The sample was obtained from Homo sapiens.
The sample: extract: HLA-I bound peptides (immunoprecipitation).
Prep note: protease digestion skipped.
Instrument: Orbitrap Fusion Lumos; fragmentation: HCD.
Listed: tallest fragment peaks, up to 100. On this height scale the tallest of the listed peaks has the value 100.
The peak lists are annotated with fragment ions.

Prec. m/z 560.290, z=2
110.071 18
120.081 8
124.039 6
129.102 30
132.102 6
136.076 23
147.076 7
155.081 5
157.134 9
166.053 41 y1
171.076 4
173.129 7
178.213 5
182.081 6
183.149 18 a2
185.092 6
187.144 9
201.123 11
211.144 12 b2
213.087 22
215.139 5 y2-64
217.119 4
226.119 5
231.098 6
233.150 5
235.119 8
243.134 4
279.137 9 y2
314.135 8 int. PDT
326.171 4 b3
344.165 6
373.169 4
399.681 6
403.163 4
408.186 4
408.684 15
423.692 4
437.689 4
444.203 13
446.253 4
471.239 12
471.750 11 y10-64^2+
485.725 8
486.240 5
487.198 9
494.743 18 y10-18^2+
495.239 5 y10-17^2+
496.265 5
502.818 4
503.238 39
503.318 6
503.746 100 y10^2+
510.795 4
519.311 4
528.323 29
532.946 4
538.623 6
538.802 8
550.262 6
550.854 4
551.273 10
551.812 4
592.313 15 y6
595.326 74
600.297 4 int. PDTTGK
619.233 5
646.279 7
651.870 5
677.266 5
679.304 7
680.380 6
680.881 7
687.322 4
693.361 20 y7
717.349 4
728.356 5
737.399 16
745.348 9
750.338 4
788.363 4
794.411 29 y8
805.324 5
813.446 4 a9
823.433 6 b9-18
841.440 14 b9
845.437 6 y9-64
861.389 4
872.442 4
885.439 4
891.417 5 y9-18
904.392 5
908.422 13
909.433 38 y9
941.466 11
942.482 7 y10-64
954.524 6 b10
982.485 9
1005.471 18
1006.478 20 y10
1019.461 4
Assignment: LPDTTGKGALM[Oxidation] (confidence 0.99)
Mods: oxidation on M11
Formula: C47H82N12O17S
Monoisotopic mass: 1118.5642 Da
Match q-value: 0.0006
From protein: Synaptopodin-2 (SYNPO2, Q9UMS6)
Taxon: Homo sapiens
Precursor neutral mass: 1118.565 Da
Order not shown by the fragments: G6-A9